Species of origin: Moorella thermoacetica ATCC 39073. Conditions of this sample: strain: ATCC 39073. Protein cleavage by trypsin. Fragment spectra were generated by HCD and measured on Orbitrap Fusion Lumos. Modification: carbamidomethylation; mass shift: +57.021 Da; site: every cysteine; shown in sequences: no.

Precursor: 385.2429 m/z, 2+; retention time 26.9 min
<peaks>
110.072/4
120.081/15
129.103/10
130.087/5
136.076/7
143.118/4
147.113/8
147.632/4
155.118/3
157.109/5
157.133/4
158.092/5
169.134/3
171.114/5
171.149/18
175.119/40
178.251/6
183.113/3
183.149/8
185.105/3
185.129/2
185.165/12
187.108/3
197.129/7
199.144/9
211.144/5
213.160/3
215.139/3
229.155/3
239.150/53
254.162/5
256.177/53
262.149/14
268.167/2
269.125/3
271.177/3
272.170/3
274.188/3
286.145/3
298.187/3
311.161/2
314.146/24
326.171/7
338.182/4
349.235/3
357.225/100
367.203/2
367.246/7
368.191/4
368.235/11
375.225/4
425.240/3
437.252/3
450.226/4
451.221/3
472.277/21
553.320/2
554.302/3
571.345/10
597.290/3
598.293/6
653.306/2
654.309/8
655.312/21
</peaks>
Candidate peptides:
  VVVPLDK (prob. 0.90)
PTMs: none; Calculated mass: 768.4745 Da; Explained intensity: 14%; Bond coverage: 4 of 6
Peak labels:
  129.103 y1-H2O
  130.087 y1-NH3
  147.113 y1
  171.149 a2
  199.144 b2
  375.225 y3
  472.277 y4
  571.345 y5